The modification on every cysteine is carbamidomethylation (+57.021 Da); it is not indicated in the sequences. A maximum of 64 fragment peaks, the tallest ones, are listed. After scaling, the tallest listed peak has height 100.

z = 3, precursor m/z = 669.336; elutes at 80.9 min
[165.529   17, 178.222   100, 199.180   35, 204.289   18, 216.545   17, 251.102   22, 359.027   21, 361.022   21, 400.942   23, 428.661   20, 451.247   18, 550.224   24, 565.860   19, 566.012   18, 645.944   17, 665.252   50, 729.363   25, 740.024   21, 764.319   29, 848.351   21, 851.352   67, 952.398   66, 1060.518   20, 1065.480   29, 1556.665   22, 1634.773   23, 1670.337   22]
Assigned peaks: y7 = 851.35 | y8 = 952.40 | y5 = 665.25 | a2 = 199.18 | y9 = 1065.48 | y6 = 764.32 | y4 = 550.22
Peptide call: IIYFAAYVITSVDDEMR
Confidence in the match: probable, 90%
Not ruled out: none
PTMs: none | Elemental formula: C92H140N20O28S | Calculated monoisotopic mass: 2004.9867 Da | Bond coverage: 6 of 16 | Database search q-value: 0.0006 | Protein match: DNA-directed RNA polymerase subunit beta' (rpoC, A0QS66) | Position in protein: 128-144 | Residues whose order the peaks leave open: I1-V8, D14-R17

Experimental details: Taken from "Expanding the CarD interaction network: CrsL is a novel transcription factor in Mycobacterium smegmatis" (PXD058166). The analysed material came from Mycolicibacterium smegmatis. Proteolysis was carried out with trypsin. The fragmentation method was HCD, and the measurements were made on Orbitrap Fusion Lumos.